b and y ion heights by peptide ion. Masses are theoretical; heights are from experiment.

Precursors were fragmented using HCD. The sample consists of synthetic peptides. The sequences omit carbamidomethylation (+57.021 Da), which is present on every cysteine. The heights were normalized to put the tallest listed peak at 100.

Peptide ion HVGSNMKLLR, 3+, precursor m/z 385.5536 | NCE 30
175.12 | 42 [y1]
237.13 | 36 [b2]
265.19 | 5 [y4^2]
288.20 | 32 [y2]
294.16 | 4 [b3]
330.71 | 4 [y5^2]
381.19 | 10 [b4]
387.74 | 5 [y6^2]
401.29 | 100 [y3]
431.25 | 8 [y7^2]
434.23 | 2 [b8^2]
459.76 | 35 [y8^2]
495.23 | 33 [b5]
509.30 | 15 [y9^2]
529.38 | 60 [y4]
626.27 | 12 [b6]
660.42 | 13 [y5]
774.47 | 5 [y6]
861.50 | 4 [y7]
918.52 | 8 [y8]

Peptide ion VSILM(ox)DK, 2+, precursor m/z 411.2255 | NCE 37
147.11 | 45 [y1]
187.11 | 30 [b2]
261.63 | 1 [y4^2]
262.14 | 85 [y2]
409.18 | 100 [y3]
522.26 | 88 [y4]
635.34 | 16 [y5]
722.38 | 29 [y6]

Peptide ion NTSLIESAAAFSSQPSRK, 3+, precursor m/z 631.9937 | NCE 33
147.11 | 100 [y1]
216.10 | 56 [b2]
416.21 | 11 [b4]
487.30 | 62 [y4]
539.79 | 18 [y10^2]
575.30 | 17 [y11^2]
615.36 | 30 [y5]
618.82 | 38 [y12^2]
683.34 | 45 [y13^2]
702.39 | 28 [y6]
739.88 | 47 [y14^2]
789.42 | 67 [y7]
839.94 | 36 [y16^2]
936.49 | 43 [y8]
958.48 | 13 [b10]
1007.53 | 46 [y9]
1078.56 | 39 [y10]
1149.60 | 19 [y11]
1236.63 | 20 [y12]
1365.68 | 16 [y13]

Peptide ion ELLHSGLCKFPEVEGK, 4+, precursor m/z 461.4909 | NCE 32
147.11 | 66 [y1]
204.13 | 97 [y2]
216.63 | 15 [y4^2]
243.13 | 25 [b2]
329.67 | 42 [y6^2]
333.18 | 75 [y3]
403.21 | 11 [y7^2]
432.25 | 81 [y4]
467.26 | 14 [y8^2]
493.28 | 9 [b4]
496.58 | 22 [y13^3]
534.28 | 25 [y14^3]
547.27 | 73 [y9^2]
547.28 | 73 [b14^3]
561.29 | 31 [y5]
603.81 | 8 [y10^2]
658.34 | 100 [y6]
675.84 | 23 [y12^2]
744.37 | 12 [y13^2]
805.41 | 40 [y7]

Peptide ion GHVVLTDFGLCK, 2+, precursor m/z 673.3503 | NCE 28
147.11 | 14 [y1]
195.09 | 100 [b2]
294.16 | 79 [b3]
307.14 | 16 [y2]
393.22 | 30 [b4]
420.23 | 3 [y3]
477.24 | 8 [y8^2]
477.25 | 8 [y4]
506.31 | 14 [b5]
607.36 | 4 [b6]
624.32 | 24 [y5]
644.84 | 4 [y11^2]
722.38 | 7 [b7]
739.34 | 9 [y6]
840.39 | 27 [y7]
926.47 | 5 [b9]
953.48 | 36 [y8]
1052.54 | 45 [y9]
1151.61 | 31 [y10]

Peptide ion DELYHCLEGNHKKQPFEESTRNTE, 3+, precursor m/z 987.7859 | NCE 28
245.08 | 49 [b2]
358.16 | 47 [b3]
605.27 | 8 [y10^2]
658.28 | 30 [b5]
707.33 | 14 [y6]
733.35 | 25 [y12^2]
748.83 | 58 [b12^2]
797.40 | 20 [y13^2]
812.88 | 62 [b13^2]
818.31 | 16 [b6]
836.37 | 18 [y7]
865.93 | 18 [y14^2]
876.91 | 100 [b14^2]
922.95 | 7 [y15^2]
931.40 | 10 [b7]
951.46 | 31 [y16^2]
965.42 | 10 [y8]
1015.98 | 22 [y17^2]
1060.44 | 14 [b8]
1063.49 | 9 [b17^2]
1072.52 | 20 [y18^2]
1152.54 | 53 [y19^2]
1209.54 | 92 [y10]
1221.07 | 29 [y20^2]
1222.05 | 11 [b20^2]
1302.60 | 10 [y21^2]
1337.60 | 18 [y11]
1465.69 | 8 [y12]

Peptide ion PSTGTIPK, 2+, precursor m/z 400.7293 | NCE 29
147.11 | 33 [y1]
185.09 | 28 [b2]
244.17 | 100 [y2]
343.16 | 8 [b4]
444.21 | 11 [b5]
557.29 | 11 [b6]
616.37 | 36 [y6]
703.40 | 75 [y7]

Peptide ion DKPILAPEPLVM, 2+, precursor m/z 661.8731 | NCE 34
150.06 | 61 [y1]
244.13 | 16 [b2]
249.13 | 74 [y2]
319.70 | 1 [b6^2]
341.18 | 4 [b3]
362.21 | 2 [y3]
368.22 | 6 [b7^2]
432.74 | 9 [b8^2]
454.27 | 13 [b4]
459.26 | 42 [y4]
481.27 | 22 [b9^2]
537.81 | 6 [b10^2]
567.35 | 25 [b5]
587.35 | 2 [b11^2]
638.39 | 77 [b6]
685.36 | 13 [y6]
735.44 | 4 [b7]
756.40 | 11 [y7]
864.48 | 100 [b8]
961.54 | 4 [b9]
1074.62 | 85 [b10]
1079.62 | 3 [y10]
1173.69 | 12 [b11]

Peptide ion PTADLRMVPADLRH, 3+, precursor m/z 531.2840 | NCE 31
156.08 | 54 [y1]
199.11 | 16 [b2]
270.14 | 1 [b3]
327.68 | 5 [b6^2]
354.69 | 20 [y6^2]
385.17 | 13 [b4]
393.20 | 14 [b7^2]
425.26 | 52 [y3]
442.74 | 21 [b8^2]
491.26 | 2 [b9^2]
540.29 | 11 [y4]
584.29 | 7 [b11^2]
604.34 | 62 [y10^2]
611.33 | 6 [y5]
661.85 | 11 [y11^2]
697.37 | 62 [y12^2]
708.38 | 33 [y6]
718.89 | 3 [b13^2]
747.90 | 100 [y13^2]
785.40 | 5 [b7]
884.47 | 11 [b8]

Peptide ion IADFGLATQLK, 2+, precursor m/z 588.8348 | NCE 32
147.11 | 7 [y1]
185.13 | 64 [b2]
260.20 | 13 [y2]
300.16 | 71 [b3]
337.22 | 1 [y6^2]
388.26 | 13 [y3]
439.26 | 2 [y8^2]
447.22 | 2 [b4]
489.30 | 37 [y4]
504.25 | 14 [b5]
560.34 | 55 [y5]
617.33 | 3 [b6]
673.42 | 25 [y6]
688.37 | 1 [b7]
730.45 | 100 [y7]
877.51 | 49 [y8]
917.47 | 2 [b9]
992.54 | 98 [y9]
1063.58 | 58 [y10]

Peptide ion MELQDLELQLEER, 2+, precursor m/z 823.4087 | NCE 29
175.12 | 9 [y1]
261.09 | 87 [b2]
304.16 | 16 [y2]
374.17 | 25 [b3]
433.20 | 17 [y3]
502.23 | 7 [b4]
546.29 | 25 [y4]
617.26 | 13 [b5]
636.83 | 2 [y10^2]
674.35 | 32 [y5]
693.37 | 2 [y11^2]
730.34 | 2 [b6]
787.43 | 59 [y6]
859.39 | 5 [b7]
916.47 | 68 [y7]
972.47 | 3 [b8]
1029.56 | 50 [y8]
1144.58 | 100 [y9]
1272.64 | 47 [y10]
1385.73 | 26 [y11]
1514.77 | 2 [y12]

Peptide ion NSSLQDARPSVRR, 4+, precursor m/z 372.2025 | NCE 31
175.12 | 39 [y1]
202.08 | 4 [b2]
281.18 | 100 [y7^3]
307.69 | 10 [y5^2]
319.52 | 15 [y8^3]
362.20 | 36 [y9^3]
399.90 | 32 [y10^3]
402.20 | 2 [b4]
421.26 | 27 [y7^2]
428.91 | 10 [y11^3]
457.92 | 4 [y12^3]
478.77 | 28 [y8^2]
517.32 | 4 [y4]
542.80 | 40 [y9^2]
599.34 | 7 [y10^2]
614.37 | 4 [y5]
642.86 | 3 [y11^2]

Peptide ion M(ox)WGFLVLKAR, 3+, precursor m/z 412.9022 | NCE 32
175.12 | 27 [y1]
187.63 | 1 [y3^2]
244.17 | 17 [y4^2]
246.16 | 27 [y2]
293.71 | 7 [y5^2]
334.12 | 6 [b2]
350.25 | 13 [y6^2]
374.25 | 64 [y3]
391.14 | 4 [b3]
423.78 | 4 [y7^2]
452.29 | 18 [y8^2]
487.34 | 100 [y4]
538.21 | 6 [b4]
545.33 | 3 [y9^2]
586.40 | 48 [y5]
651.30 | 2 [b5]
699.49 | 25 [y6]
846.56 | 4 [y7]
903.58 | 9 [y8]